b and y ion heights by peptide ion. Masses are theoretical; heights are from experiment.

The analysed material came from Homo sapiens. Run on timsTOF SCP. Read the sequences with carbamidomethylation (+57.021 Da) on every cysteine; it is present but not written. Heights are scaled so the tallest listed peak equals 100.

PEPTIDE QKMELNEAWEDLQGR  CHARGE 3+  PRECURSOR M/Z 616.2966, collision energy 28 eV
360.1990,52 [y3]
388.2013,34 [b3]
437.2104,39 [b7++]
452.2196,100 [y7++]
473.2831,22 [y4]
517.2439,45 [b4]
588.3100,64 [y5]
717.3526,55 [y6]
873.4135,21 [b7]
903.4319,24 [y7]
944.4506,30 [b8]
974.4690,26 [y8]

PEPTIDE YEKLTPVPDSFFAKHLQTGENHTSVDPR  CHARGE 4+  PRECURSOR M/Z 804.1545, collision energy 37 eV
272.1717,100 [y2]
293.1132,29 [b2]
366.7000,42 [b6++]
387.1987,24 [y3]
421.2082,41 [b3]
534.2922,31 [b4]
573.2991,8 [y5]
606.7838,36 [y11++]
635.3399,64 [b5]
674.3468,37 [y6]
727.3552,30 [y13++]
748.3770,38 [b13++]
795.8846,22 [y14++]
811.4057,13 [y7]
812.4245,26 [b14++]
831.4611,39 [b7]
895.4506,33 [y16++]
1043.5408,22 [b9]
1111.5127,6 [y10]
1340.6189,6 [y12]

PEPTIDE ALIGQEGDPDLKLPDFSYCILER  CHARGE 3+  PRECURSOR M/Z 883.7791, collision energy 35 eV
298.2125,21 [b3]
304.1616,13 [y2]
345.6838,29 [y5++]
355.2340,31 [b4]
417.2456,25 [y3]
483.2926,34 [b5]
530.3297,14 [y4]
544.2657,45 [y8++]
612.3351,31 [b6]
619.3248,10 [b12++]
650.3055,100 [y10++]
669.3566,25 [b7]
675.8668,26 [b13++]
690.3604,27 [y5]
706.8476,39 [y11++]
770.8951,29 [y12++]
781.9067,37 [b15++]
784.3835,32 [b8]
827.4371,11 [y13++]
853.4236,25 [y6]
855.4409,13 [b16++]
881.4363,12 [b9]
898.9569,26 [b17++]
933.4769,35 [y15++]
940.4557,5 [y7]
990.9904,25 [y16++]
996.4633,24 [b10]
1019.5012,30 [y17++]
1084.0225,32 [y18++]
1109.5474,42 [b11]
1176.5625,22 [y20++]
1202.5510,26 [y9]
1237.6423,16 [b12]
1350.7263,6 [b13]

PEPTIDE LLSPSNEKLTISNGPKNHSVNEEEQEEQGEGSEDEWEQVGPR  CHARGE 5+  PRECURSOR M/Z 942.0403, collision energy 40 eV
272.1717,67 [y2]
314.2074,38 [b3]
329.1932,75 [y3]
428.2616,58 [y4]
436.2247,75 [y7++]
498.2922,58 [b5]
556.3202,100 [y5]
622.7808,67 [y10++]
685.3628,72 [y6]
787.8395,51 [y14++]
871.4421,71 [y7]
897.4915,47 [b17++]
1000.4847,56 [y8]
1115.5116,40 [y9]
1244.5542,30 [y10]